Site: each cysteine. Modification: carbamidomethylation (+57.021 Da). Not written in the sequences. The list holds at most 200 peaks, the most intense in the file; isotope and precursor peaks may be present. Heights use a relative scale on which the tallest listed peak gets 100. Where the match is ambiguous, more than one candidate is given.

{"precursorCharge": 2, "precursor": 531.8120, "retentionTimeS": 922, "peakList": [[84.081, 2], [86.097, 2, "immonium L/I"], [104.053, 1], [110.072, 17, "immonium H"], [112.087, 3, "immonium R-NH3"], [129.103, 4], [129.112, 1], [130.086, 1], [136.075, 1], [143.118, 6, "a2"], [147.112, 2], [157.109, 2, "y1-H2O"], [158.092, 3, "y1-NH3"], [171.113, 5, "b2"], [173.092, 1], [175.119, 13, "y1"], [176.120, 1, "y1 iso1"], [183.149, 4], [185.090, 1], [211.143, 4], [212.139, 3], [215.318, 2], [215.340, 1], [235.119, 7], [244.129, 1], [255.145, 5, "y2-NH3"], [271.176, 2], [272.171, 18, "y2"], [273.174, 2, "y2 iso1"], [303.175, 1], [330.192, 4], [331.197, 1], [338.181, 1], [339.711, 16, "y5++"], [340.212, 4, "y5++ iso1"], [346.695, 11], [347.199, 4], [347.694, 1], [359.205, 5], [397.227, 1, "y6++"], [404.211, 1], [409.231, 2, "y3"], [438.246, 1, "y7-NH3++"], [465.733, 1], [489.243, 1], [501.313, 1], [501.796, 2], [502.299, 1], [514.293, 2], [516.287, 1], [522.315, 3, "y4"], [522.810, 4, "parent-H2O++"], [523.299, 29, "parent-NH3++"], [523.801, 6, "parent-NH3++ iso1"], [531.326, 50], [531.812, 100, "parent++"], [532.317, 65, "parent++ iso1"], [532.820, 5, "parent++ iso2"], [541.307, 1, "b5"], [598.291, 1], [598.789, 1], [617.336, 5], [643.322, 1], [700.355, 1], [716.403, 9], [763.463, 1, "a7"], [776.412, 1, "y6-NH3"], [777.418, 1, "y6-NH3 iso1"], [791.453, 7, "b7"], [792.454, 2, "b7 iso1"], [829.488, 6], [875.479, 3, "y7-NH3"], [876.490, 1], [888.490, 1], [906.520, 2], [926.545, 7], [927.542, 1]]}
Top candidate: AVVDRLHPR - 99%
PTMs: none | Error: +0.0 ppm | Bonds covered: 7 of 8 | Source protein: Geranylgeranyl pyrophosphate synthetase (GGPP synthetase) (GGPPSASE) (Geranylgeranyl diphosphate synthase) (fppS, Q0RQT4) | Residues: 22-30 | Measured neutral mass: 1061.609 Da
Probably co-isolated: HPLVTAAQAR (2+, m/z 532.30): 235.119 [b2], 516.287 [y5], 617.336 [y6], 716.403 [y7], 829.488 [y8], 926.545 [y9]

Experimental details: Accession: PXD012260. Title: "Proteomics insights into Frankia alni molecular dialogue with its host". The sample under study is from Frankia alni ACN14a. Experimental condition: strain: ACN14a. Protein digestion was performed with trypsin. Acquisition was done on Q Exactive.